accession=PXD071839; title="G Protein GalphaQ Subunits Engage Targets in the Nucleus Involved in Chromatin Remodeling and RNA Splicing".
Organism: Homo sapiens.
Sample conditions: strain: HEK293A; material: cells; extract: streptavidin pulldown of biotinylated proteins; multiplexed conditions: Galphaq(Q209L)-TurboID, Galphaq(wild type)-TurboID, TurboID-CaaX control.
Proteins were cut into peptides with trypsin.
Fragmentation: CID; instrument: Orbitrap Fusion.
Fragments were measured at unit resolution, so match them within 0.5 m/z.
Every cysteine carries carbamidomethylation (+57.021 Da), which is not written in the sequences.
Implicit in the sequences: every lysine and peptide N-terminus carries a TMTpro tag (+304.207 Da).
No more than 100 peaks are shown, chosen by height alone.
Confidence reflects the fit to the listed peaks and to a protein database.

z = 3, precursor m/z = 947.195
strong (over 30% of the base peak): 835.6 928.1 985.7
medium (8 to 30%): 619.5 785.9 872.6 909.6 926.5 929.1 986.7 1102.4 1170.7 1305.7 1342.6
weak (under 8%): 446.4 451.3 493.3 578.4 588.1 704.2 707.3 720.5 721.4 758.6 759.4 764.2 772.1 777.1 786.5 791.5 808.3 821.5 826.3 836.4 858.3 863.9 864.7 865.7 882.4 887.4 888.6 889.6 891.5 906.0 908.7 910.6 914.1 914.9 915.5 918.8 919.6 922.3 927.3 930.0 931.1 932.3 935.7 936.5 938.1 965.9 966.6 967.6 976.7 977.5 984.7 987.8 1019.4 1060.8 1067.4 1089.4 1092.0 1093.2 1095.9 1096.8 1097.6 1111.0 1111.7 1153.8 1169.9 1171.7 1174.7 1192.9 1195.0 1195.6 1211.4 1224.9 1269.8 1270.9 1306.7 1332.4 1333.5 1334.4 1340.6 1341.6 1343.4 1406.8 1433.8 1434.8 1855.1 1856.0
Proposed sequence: SSVETTPSVIQHVGQPPATPAK (99%)
Formula: C113[13C]14H209N29[15N]4O39
Monoisotopic mass: 2838.5737 Da
Intensity explained: 59%
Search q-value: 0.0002
Protein: BCL-6 corepressor (BCOR, Q6W2J9)
Location: 586-607
Species: Homo sapiens
Observed mass: 2838.563 Da
Order taken from the database: S1-V3, P7-I10, G14-Q15, P20-K22
Ion assignments: {"578.4": "b3", "619.5": "y3", "720.5": "y4", "721.4": "y4+i", "785.9": "b12^2", "791.5": "y5", "835.6": "b13^2", "888.6": "y6", "889.6": "y6+i", "891.5": "b6-H2O", "909.6": "b6", "910.6": "b6+i", "928.1": "b15^2", "976.7": "b16^2", "985.7": "y7", "986.7": "y7+i", "1060.8": "b18^2", "1067.4": "y18^2", "1102.4": "b19-H2O^2", "1153.8": "y9-NH3", "1170.7": "y9", "1171.7": "y9+i", "1269.8": "y10", "1270.9": "y10+i", "1305.7": "b10", "1306.7": "b10+i", "1406.8": "y11", "1433.8": "b11", "1434.8": "b11+i", "1855.1": "b15", "1856.0": "b15+i"}